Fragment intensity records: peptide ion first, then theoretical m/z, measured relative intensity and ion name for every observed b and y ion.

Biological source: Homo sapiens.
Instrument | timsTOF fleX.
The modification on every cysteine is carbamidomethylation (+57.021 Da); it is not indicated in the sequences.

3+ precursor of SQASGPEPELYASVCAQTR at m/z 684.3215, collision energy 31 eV
287.135; 96 b_3 | 431.188; 81 b_5 | 475.262; 27 y_4 | 635.293; 56 y_5 | 657.284; 82 b_7 | 697.840; 64 y_12 2+ | 734.361; 46 y_6 | 810.888; 80 y_14 2+ | 821.393; 63 y_7 | 839.399; 100 y_15 2+
882.915; 41 y_16 2+ | 883.379; 68 b_9 | 892.431; 75 y_8 | 996.463; 62 b_10 | 1055.494; 67 y_9 | 1159.527; 37 b_11 | 1317.596; 53 b_13

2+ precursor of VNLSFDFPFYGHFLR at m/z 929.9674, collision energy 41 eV
288.203; 50 y_2 | 327.203; 50 b_3 | 414.235; 100 b_4 | 561.303; 71 b_5 | 629.352; 73 y_5 | 676.330; 80 b_6 | 792.415; 50 y_6 | 823.398; 79 b_7 | 920.451; 64 b_8 | 939.484; 35 y_7
1036.536; 48 y_8 | 1183.605; 29 y_9 | 1230.583; 19 b_10 | 1298.632; 37 y_10 | 1424.663; 49 b_12 | 1532.732; 35 y_12

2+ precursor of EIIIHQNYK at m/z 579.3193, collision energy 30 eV
356.218; 30 b_3 | 424.219; 13 y_3 | 469.302; 18 b_4 | 552.278; 45 y_4 | 606.361; 15 b_5 | 689.337; 100 y_5 | 734.420; 13 b_6 | 802.421; 69 y_6 | 848.462; 18 b_7 | 915.505; 74 y_7
1011.526; 23 b_8

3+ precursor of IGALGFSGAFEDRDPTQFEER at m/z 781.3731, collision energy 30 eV
355.234; 81 b_4 | 412.255; 72 b_5 | 559.324; 100 b_6 | 589.283; 98 y_9 2+ | 646.356; 65 b_7 | 784.852; 25 y_12 2+ | 848.882; 81 y_14 2+ | 965.932; 59 y_16 2+ | 994.443; 68 y_17 2+ | 1115.014; 28 y_20 2+
1165.552; 58 b_12 | 1177.560; 62 y_9